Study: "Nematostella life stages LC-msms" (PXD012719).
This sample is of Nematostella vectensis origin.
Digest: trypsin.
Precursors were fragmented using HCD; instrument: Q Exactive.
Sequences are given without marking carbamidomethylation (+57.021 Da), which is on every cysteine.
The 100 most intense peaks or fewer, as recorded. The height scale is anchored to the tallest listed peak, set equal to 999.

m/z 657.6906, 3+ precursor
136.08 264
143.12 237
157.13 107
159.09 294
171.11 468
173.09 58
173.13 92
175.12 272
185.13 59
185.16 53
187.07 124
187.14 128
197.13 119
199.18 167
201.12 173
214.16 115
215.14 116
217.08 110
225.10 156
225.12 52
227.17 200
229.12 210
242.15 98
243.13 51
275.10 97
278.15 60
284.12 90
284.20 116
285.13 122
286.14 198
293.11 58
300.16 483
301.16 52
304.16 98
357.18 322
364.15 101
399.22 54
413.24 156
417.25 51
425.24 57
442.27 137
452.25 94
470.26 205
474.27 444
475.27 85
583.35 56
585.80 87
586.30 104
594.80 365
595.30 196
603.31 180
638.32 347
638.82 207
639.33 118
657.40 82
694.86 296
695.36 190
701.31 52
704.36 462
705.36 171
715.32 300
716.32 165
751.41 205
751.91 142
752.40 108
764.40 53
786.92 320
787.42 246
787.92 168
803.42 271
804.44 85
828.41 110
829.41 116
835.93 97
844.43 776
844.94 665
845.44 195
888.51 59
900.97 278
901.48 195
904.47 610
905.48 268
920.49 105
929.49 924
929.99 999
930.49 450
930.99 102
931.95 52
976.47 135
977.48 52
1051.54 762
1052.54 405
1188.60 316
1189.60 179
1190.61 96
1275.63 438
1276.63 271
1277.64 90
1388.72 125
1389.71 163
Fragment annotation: 175.12 [y1 +R], 304.16 [y2 +E], 417.25 [y3 +I], 474.27 [y4 +G], 603.31 [y5 +E], 704.36 [y6 +T], 803.42 [y7 +V], 904.47 [y8 +T], 1051.54 [y9 +F], 1188.60 [y10 +H], 594.80 [y10^2], 1275.63 [y11 +S], 638.32 [y11^2], 1388.72 [y12 +L], 694.86 [y12^2], 751.41 [y13^2 +L], 786.92 [y14^2 +A], 844.43 [y15^2 +D], 900.97 [y16^2 +I], 929.49 [y17^2 +G], 171.11 [b2 +IG], 284.20 [b3 +I], 399.22 [b4 +D], 470.26 [b5 +A], 583.35 [b6 +L], 585.80 [y10-H2O^2], 835.93 [y15-NH3^2], 920.49 [y17-H2O^2], 452.25 [b5-H2O], 143.12 [a2], 442.27 [a5], 157.13 [internal AL-CO], 173.13 [internal LS-CO], 185.13 [internal AL], 187.07 [internal DA], 199.18 [internal LL-CO], 201.12 [internal LS], 215.14 [internal IE-CO], 225.10 [internal SH], 225.12 [internal IE-H2O], 227.17 [internal LL], 229.12 [internal ID], 243.13 [internal IE], 285.13 [internal HF], 286.14 [internal GID], 300.16 [internal IDA], 357.18 [internal GIDA], 413.24 [internal IDAL], 301.16 [internal IDA 13C], 475.27 [y4 13C], 586.30 [y10-H2O^2 13C], 638.82 [y11^2 13C], 695.36 [y12^2 13C], 705.36 [y6 13C], 751.91 [y13^2 13C], 752.40 [y13^2 13C2], 787.42 [y14^2 13C], 787.92 [y14^2 13C2], 844.94 [y15^2 13C], 845.44 [y15^2 13C2], 901.48 [y16^2 13C], 905.48 [y8 13C], 929.99 [y17^2 13C], 930.49 [y17^2 13C2], 930.99 [y17^2 13C3], 1052.54 [y9 13C], 1189.60 [y10 13C], 1190.61 [y10 13C2], 1276.63 [y11 13C], 1277.64 [y11 13C2], 1389.71 [y12 13C]
Call: IGIDALLSHFTVTEGIER
Reliability: high, 99%
Other candidates: none close
Chemical formula: C88H143N23O28
Calculated monoisotopic mass: 1970.0473 Da
Bonds covered: 17 of 17
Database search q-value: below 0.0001
Protein match: Death domain-containing protein (NEMVEDRAFT_v1g237924, A7RFT1)
Residues whose order the peaks leave open: none